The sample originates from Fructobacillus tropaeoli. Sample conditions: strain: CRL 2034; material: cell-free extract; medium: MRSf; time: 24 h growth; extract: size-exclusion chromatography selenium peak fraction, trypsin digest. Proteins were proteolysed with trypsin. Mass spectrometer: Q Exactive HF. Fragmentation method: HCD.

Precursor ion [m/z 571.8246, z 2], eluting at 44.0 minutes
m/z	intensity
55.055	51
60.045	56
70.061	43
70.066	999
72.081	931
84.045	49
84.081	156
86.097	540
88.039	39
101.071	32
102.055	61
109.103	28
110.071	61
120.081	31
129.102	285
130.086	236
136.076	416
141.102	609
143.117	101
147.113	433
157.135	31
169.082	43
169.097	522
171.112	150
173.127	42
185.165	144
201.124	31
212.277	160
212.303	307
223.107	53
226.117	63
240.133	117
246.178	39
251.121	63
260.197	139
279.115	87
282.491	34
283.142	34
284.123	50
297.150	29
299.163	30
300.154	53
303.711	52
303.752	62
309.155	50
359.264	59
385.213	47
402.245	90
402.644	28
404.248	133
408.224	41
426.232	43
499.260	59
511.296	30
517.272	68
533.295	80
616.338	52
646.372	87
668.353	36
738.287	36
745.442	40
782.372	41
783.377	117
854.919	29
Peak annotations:
y1 +K 147.11
y2 +V 246.18
y4 +GT 404.25
y5 +E 533.30
y6 +L 646.37
y7 +V 745.44
b2 +AP 169.10
b3 +A 240.13
b4 +G 297.15
y1-H2O 129.10
y1-NH3 130.09
a2 141.10
TV-CO internal 173.13
TV internal 201.12
PAG internal 226.12
LEG internal 300.15
PAGTV internal 426.23
Imm-P 70.07
Imm-V 72.08
Imm-E-H2O 84.05
Imm-K-NH3 84.08
Imm-L/I 86.10
Imm-E 102.06
Suggested sequence: APAGTVLEGTVK (prob. 99%)
Modifications: none
Chemical formula: C50H87N13O17
Precursor error: +0.3 ppm
Share of listed intensity explained: 64%
Bonds covered: 9 of 11
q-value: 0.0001
Observed mass: 1141.635 Da
Stretches of unproven order: A1-P2, G9-T10